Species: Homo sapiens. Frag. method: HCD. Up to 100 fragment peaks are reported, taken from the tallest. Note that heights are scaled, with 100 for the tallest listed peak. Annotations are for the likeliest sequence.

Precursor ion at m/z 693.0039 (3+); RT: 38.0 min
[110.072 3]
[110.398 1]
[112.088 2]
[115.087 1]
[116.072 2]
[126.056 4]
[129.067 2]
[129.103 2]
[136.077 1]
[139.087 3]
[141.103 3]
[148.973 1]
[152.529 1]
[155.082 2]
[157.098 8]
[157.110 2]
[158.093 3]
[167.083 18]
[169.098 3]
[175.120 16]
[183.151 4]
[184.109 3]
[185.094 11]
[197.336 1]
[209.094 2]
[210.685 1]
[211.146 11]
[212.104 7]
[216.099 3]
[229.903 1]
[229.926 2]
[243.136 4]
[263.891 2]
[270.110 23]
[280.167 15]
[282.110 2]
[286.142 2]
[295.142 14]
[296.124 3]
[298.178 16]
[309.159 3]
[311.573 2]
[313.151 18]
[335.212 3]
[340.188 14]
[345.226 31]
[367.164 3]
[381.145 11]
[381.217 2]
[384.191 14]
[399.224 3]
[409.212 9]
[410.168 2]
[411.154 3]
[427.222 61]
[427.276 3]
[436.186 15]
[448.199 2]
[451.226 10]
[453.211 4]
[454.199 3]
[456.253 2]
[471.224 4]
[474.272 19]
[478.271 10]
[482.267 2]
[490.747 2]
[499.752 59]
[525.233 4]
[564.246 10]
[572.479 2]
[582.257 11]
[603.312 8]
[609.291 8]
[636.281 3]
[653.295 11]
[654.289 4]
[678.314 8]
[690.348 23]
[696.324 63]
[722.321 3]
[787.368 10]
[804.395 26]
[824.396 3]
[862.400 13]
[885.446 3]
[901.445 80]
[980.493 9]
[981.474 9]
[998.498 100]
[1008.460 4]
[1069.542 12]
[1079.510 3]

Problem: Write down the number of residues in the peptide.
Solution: 20 amino acid residues.

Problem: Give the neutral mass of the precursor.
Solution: A neutral mass of 2075.990 Da follows from (m/z − 1.00728) × 3.

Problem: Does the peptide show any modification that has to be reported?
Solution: Modifications to report: none.

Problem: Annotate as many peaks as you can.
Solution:
175.12 y1
345.23 y3
474.27 y4
603.31 y5
690.35 y6
804.40 y7
901.45 y8
451.23 y8++
998.50 y9
499.75 y9++
1069.54 y10
185.09 b2
298.18 b3
427.22 b4
696.32 b7
1079.51 b11
157.11 y1-H2O
158.09 y1-NH3
787.37 y7-NH3
980.49 y9-H2O
981.47 y9-NH3
490.75 y9-H2O++
167.08 b2-H2O
280.17 b3-H2O
409.21 b4-H2O
678.31 b7-H2O
862.40 b9-H2O
157.10 a2
399.22 a4
141.10 int(AP-CO)
155.08 int(PG)
169.10 int(AP)
183.15 int(PL-CO)
184.11 int(PN-CO)
211.15 int(PL)
212.10 int(PN)
216.10 int(SQ)
243.14 int(LE)
270.11 int(PGD)
295.14 int(PSQ-H2O)
309.16 int(PPN)
313.15 int(PSQ)
340.19 int(PLE)
367.16 int(PGDP)
384.19 int(PSQA)
454.20 int(PGDPS)
525.23 int(PPNSE)
582.26 int(PGDPSQ)
609.29 int(PLEPGD)
112.09 imm R-NH3

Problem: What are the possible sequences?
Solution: SPLEPGDPSQAPPNSEEGLR
Match confidence: confident

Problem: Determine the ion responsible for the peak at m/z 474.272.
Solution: m/z 474.272 is y4: the last 4 residues (EGLR), charge 1+.

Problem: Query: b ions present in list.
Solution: b2, b3, b4, b7 and b11.